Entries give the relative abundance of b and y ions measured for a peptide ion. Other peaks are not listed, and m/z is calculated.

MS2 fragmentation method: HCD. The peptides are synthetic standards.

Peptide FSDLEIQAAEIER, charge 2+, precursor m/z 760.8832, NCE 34
175.119 28 y1
235.108 16 b2
304.162 10 y2
350.135 90 b3
417.246 19 y3
463.219 12 b4
546.288 17 y4
592.261 19 b5
617.325 37 y5
687.349 2 y12²⁺
688.362 67 y6
705.345 3 b6
816.421 100 y7
929.505 96 y8
1058.548 67 y9
1171.632 16 y10
1286.659 16 y11
1373.691 7 y12

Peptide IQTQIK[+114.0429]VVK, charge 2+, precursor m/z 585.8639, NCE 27
147.113 12 y1
242.150 38 b2
246.181 5 y2
343.198 5 b3
345.250 5 y3
465.293 4 y7²⁺
471.256 3 b4
529.322 9 y8²⁺
584.340 3 b5
587.388 12 y4
700.472 13 y5
826.478 2 b6
828.530 15 y6
925.547 2 b7
929.578 100 y7
1024.615 3 b8
1057.636 6 y8

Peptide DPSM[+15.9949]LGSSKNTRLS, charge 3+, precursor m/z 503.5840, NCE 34
106.050 34 y1
213.087 34 b2
219.134 5 y2
295.666 1 y5²⁺
300.119 18 b3
359.714 9 y6²⁺
375.235 6 y3
403.230 16 y7²⁺
446.746 16 y8²⁺
447.154 5 b4
475.257 100 y9²⁺
476.283 24 y4
531.799 77 y10²⁺
560.238 3 b5
590.326 68 y5
605.316 35 y11²⁺
648.832 91 y12²⁺
697.359 7 y13²⁺
718.421 10 y6
805.453 8 y7
892.485 5 y8
949.506 18 y9
1062.590 10 y10

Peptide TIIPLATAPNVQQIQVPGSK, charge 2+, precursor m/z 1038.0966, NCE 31
147.113 2 y1
215.139 43 b2
234.145 4 y2
291.166 5 y3
328.223 6 b3
388.219 100 y4
425.276 5 b4
487.287 12 y5
609.397 3 b6
615.346 12 y6
647.859 5 y12²⁺
683.378 3 y13²⁺
710.445 1 b7
728.430 8 y7
781.482 3 b8
856.489 6 y8
874.489 14 y17²⁺
931.031 2 y18²⁺
984.547 7 y9
1083.616 3 y10
1197.659 2 y11
1294.711 58 y12
1365.749 12 y13
1466.796 14 y14
1537.833 7 y15
1650.917 1 y16
1747.970 8 y17

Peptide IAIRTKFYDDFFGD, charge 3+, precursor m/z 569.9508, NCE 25
134.045 85 y1
185.128 11 b2
191.066 100 y2
298.213 2 b3
338.135 9 y3
454.314 7 b4
497.298 2 b8²⁺
554.811 11 b9²⁺
555.361 3 b5
612.325 22 b10²⁺
683.456 3 b6
685.859 89 b11²⁺
759.393 44 b12²⁺
762.362 4 y12²⁺
787.904 20 b13²⁺
797.880 3 y13²⁺
830.525 5 b7
993.588 3 b8
1108.615 3 b9
1223.642 2 b10

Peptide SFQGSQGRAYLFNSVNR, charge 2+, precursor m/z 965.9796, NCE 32
175.119 100 y1
235.108 25 b2
289.162 21 y2
363.166 15 b3
388.230 12 y3
420.188 14 b4
475.262 42 y4
507.220 9 b5
589.305 34 y5
712.873 6 y12²⁺
736.374 42 y6
784.900 15 y14²⁺
848.401 27 b8
849.458 35 y7
919.438 14 b9
922.464 21 y16²⁺
1012.521 41 y8
1082.501 23 b10
1083.558 56 y9
1195.585 38 b11
1342.654 27 b12
1456.697 21 b13
1543.729 11 b14
1642.797 17 b15
1756.840 36 b16

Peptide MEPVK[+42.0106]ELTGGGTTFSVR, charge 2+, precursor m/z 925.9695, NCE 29
175.119 19 y1
261.090 31 b2
274.187 4 y2
358.143 12 b3
361.219 16 y3
457.212 5 b4
508.288 4 y4
627.317 18 b5
697.867 4 y13²⁺
756.360 16 b6
767.405 13 y7
795.928 74 y15²⁺
824.426 37 y8
869.444 5 b7
881.448 98 y9
982.495 100 y10
1095.579 62 y11
1224.622 74 y12
1394.727 41 y13
1493.796 4 y14
1590.849 11 y15

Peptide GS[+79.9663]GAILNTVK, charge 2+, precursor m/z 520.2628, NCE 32
147.113 27 y1
225.027 2 b2
246.181 11 y2
282.049 2 b3
344.224 2 y6²⁺
347.229 12 y3
353.086 2 b4
461.272 31 y4
574.356 100 y5
687.440 62 y6
758.477 26 y7
815.499 6 y8

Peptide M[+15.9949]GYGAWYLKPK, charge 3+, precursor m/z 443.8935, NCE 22
147.113 5 y1
205.064 9 b2
243.176 7 y4²⁺
244.166 25 y2
324.708 31 y5²⁺
368.127 10 b3
372.261 22 y3
417.747 29 y6²⁺
425.149 3 b4
453.266 11 y7²⁺
481.777 100 y8²⁺
485.345 68 y4
496.186 22 b5
563.308 29 y9²⁺
591.819 47 y10²⁺
648.408 53 y5
682.265 19 b6
834.487 6 y6
845.329 4 b7
962.546 2 y8

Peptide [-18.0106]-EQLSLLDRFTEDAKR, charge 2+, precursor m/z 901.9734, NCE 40
175.119 100 y1
240.098 45 b2
303.214 7 y2
353.182 36 b3
374.251 95 y3
440.214 30 b4
489.278 17 y4
511.773 44 y8²⁺
553.298 5 b5
569.286 2 y9²⁺
618.321 4 y5
625.828 2 y10²⁺
666.382 3 b6
682.370 2 y11²⁺
719.368 9 y6
725.886 2 y12²⁺
782.428 2 y13²⁺
866.437 18 y7
937.510 7 b8
1084.579 2 b9
1185.626 2 b10
1314.669 8 b11
1429.696 45 b12
1500.733 3 b13
1628.828 8 b14

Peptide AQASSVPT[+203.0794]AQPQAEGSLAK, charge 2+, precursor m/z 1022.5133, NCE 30
147.113 2 y1
200.103 39 b2
218.150 5 y2
271.140 27 b3
331.234 2 y3
358.172 15 b4
445.204 10 b5
475.287 8 y5
544.273 30 b6
604.330 6 y6
675.367 7 y7
803.426 2 y8
900.479 100 y9
1028.537 18 y10
1099.574 13 y11
1500.754 26 y13

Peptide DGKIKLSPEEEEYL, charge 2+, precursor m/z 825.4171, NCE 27
132.102 7 y1
295.165 56 y2
301.151 12 b3
414.235 22 b4
424.208 4 y3
484.774 2 b9²⁺
542.330 8 b5
549.295 11 b10²⁺
553.250 3 y4
613.817 33 b11²⁺
655.414 19 b6
678.338 100 b12²⁺
739.393 2 y12²⁺
742.446 29 b7
759.870 45 b13²⁺
767.904 5 y13²⁺
908.388 15 y7
968.541 7 b9
995.420 5 y8
1097.584 9 b10
1108.505 1 y9
1226.626 10 b11
1236.599 4 y10
1349.683 2 y11
1355.669 12 b12

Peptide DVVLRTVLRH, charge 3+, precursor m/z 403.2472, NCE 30
156.077 5 y1
215.103 11 b2
391.243 4 y6²⁺
425.262 4 y3
447.785 27 y7²⁺
448.782 2 b8²⁺
497.319 100 y8²⁺
524.330 1 y4
546.854 2 y9²⁺
625.378 3 y5

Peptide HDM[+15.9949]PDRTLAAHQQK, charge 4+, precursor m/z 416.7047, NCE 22
471.242 50 y12³⁺
506.569 50 b13³⁺
509.584 50 y13³⁺
527.243 50 b9²⁺
562.761 100 b10²⁺